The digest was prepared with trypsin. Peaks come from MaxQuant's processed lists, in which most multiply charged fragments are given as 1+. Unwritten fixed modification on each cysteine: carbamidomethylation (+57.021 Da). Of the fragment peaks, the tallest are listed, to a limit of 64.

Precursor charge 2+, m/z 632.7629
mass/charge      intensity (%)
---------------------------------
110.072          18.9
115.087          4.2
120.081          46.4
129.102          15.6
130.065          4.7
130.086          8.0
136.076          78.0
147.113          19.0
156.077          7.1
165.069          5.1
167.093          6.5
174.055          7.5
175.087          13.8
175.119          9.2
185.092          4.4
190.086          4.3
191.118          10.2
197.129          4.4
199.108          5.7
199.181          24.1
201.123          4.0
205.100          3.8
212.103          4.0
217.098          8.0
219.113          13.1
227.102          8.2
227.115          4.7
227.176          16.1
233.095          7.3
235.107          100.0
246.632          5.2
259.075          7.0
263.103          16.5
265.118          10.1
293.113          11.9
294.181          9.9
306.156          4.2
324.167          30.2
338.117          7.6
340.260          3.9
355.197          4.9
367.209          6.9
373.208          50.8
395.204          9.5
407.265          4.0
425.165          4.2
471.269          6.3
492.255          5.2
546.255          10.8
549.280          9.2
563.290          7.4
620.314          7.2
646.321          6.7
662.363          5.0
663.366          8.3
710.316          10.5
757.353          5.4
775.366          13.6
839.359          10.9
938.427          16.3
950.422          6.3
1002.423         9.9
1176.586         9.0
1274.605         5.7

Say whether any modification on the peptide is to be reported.
Yes, the peptide carries oxidation on M5 and oxidation to kynurenine on W6.

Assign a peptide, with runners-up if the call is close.
* DFYEM[+15.9949]W[+3.9949]PEK 90%

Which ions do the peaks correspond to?
120.08 F immonium
129.10 y1-H2O
130.09 y1-NH3
136.08 Y immonium
147.11 y1
199.11 PE-CO internal
227.10 PE internal
235.11 a2
263.10 b2
265.12 YE-CO internal
293.11 YE internal
338.12 M[+15.9949]W[+3.9949] internal
355.20 y3-H2O
373.21 y3
546.26 y4-NH3
646.32 y5-CH4SO
710.32 y5
775.37 y6-CH4SO
839.36 y6
938.43 y7-CH4SO
1002.42 y7

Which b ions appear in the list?
b2.

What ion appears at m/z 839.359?
m/z: 839.359 | Ion: y6 | Description: the last 6 residues (EMWPEK), charge 1+

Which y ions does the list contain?
y1, y3, y5, y6 and y7.